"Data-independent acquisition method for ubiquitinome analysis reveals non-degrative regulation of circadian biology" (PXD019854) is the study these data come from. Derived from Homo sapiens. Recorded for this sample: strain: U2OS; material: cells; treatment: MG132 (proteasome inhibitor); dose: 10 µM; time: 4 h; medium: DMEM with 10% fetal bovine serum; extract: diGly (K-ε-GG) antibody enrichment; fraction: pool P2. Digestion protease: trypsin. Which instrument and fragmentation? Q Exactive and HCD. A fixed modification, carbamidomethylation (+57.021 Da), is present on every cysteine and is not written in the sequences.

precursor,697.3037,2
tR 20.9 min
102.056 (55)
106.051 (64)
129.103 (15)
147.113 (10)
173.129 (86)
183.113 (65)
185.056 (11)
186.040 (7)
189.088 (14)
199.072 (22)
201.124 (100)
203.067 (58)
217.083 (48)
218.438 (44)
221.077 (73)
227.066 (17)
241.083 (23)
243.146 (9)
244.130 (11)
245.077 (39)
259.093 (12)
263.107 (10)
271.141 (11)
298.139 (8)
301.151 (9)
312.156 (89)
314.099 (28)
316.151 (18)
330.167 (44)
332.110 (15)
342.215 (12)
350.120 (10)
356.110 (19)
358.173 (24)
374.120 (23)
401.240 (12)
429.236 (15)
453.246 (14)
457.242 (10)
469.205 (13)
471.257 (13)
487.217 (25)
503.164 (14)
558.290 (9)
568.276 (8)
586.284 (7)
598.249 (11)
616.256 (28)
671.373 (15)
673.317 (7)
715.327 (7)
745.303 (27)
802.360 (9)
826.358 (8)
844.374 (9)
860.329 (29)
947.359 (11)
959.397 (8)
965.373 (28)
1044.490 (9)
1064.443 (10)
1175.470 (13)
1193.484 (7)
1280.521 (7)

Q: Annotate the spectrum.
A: 201.124 [b2+] | 312.156 [b3-H2O+] | 173.129 [a2+] | 221.077 [y2+] | 183.113 [b2-H2O+] | 106.051 [y1+] | 203.067 [y2-H2O+] | 102.056 [imm(E)] | 217.083 [int. SE] | 330.167 [b3+] | 245.077 [int. DE] | 616.256 [int. K[+114.0429]DEE] | 965.373 [y7+] | 487.217 [int. K[+114.0429]DE] | 358.173 [int. K[+114.0429]D] | 374.120 [int. DEE] | 241.083 [int. EE-H2O] | 199.072 [int. SE-H2O] | 356.110 [int. DEE-H2O] | 316.151 [int. SEV] | 227.066 [int. DE-H2O] | 429.236 [b4+] | 671.373 [b5+] | 332.110 [y3-H2O+] | 453.246 [int. EVK[+114.0429]-H2O] | 189.088 [int. SE-CO] | 503.164 [int. DEEE] | 1175.470 [y9-H2O+] | 469.205 [int. K[+114.0429]DE-H2O] | 471.257 [int. EVK[+114.0429]] | 259.093 [int. EE] | 342.215 [int. VK[+114.0429]] | 401.240 [a4+] | 947.359 [y7-H2O+] | 457.242 [int. VK[+114.0429]D] | 350.120 [y3+] | 1064.443 [y8+] | 558.290 [int. SEVK[+114.0429]] | 1044.490 [b8+] | 298.139 [int. SEV-H2O] | 1280.521 [y10+] | 1193.484 [y9+] | 586.284 [int. EVK[+114.0429]D]

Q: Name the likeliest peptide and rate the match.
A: ISEVK[+114.0429]DEEEDS (confidence 0.99)

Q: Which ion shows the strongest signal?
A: m/z 201.124 is due to b2+, that is, the first 2 residues (IS), charge 1+.